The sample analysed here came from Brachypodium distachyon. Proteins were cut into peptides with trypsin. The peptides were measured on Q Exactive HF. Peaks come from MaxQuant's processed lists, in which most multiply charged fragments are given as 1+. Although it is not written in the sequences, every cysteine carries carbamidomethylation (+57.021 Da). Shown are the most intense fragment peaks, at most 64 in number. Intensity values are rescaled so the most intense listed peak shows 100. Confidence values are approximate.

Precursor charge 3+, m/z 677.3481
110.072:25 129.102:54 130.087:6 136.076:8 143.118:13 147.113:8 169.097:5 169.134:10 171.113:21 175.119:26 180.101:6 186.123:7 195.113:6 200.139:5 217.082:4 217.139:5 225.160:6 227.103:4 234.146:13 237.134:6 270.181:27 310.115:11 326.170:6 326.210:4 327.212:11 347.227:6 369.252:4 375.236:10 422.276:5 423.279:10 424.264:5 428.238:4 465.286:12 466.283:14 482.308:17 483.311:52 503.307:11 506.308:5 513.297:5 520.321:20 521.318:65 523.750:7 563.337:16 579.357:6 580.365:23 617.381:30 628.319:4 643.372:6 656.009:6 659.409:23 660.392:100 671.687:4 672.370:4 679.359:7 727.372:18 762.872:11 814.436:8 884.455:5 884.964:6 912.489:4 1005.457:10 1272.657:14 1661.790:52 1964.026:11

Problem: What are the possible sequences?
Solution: AVVVHGDPDDLGKGGHELSK
How sure: confident
Not ruled out: n/a

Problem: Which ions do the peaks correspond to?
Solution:
* 110.072 = imm(H)
* 129.102 = y1-H2O
* 130.087 = y1-NH3
* 143.118 = a2
* 147.113 = y1
* 171.113 = b2
* 234.146 = y2
* 270.181 = b3
* 310.115 = int(HGD)
* 347.227 = y3
* 369.252 = b4
* 428.238 = y8^2+
* 506.308 = b5
* 513.297 = y10^2+
* 563.337 = b6
* 628.319 = y12^2+
* 727.372 = y7
* 762.872 = y15^2+
* 912.489 = y9
* 1005.457 = b10
* 1661.790 = y16

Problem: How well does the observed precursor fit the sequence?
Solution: The theoretical value, m/z 677.3482, yields a relative error of -0.2 ppm.

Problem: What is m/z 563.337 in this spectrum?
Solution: The peak at m/z 563.337 is b6: the first 6 residues (AVVVHG), charge 1+.

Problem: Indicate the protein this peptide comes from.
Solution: Superoxide dismutase [Cu-Zn] (LOC100840092, I1GRB8), residues 115 to 134.

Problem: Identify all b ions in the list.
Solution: b2, b3, b4, b5, b6 and b10.